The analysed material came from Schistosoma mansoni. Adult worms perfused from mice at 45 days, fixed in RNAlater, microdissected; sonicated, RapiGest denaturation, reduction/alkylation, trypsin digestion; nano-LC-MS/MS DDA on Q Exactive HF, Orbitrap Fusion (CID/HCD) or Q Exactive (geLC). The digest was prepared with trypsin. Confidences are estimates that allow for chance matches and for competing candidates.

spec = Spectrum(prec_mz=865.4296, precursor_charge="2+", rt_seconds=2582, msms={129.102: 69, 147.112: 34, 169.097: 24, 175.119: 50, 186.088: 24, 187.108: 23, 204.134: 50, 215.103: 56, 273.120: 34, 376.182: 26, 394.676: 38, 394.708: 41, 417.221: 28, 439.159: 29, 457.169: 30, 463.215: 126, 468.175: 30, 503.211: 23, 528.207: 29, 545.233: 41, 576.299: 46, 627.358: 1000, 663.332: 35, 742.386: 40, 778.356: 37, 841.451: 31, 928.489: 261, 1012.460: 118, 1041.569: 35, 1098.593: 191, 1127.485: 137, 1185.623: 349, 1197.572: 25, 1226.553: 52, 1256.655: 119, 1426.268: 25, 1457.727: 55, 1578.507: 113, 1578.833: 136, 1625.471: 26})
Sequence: SGQSNASGLSVDPLQNR
Match confidence: almost certain, 99%
Modifications: none
Calculated mass: 1728.8391 Da
Mass error: +3.2 ppm
Neutral mass: 1728.845 Da
Stretches of unproven order: S1-Q3, S4-N5, P13-L14, Q15-N16
What each peak is:
- 175.119: y1
- 417.221: y3
- 627.358: y5
- 742.386: y6
- 841.451: y7
- 928.489: y8
- 1041.569: y9
- 1098.593: y10
- 1185.623: y11
- 1256.655: y12
- 1457.727: y14
- 273.120: b3
- 545.233: b6
- 457.169: b5-NH3
- 528.207: b6-NH3
- 169.097: int(SV-H2O)
- 186.088: int(GQ)
- 187.108: int(SV)
- 215.103: int(VD)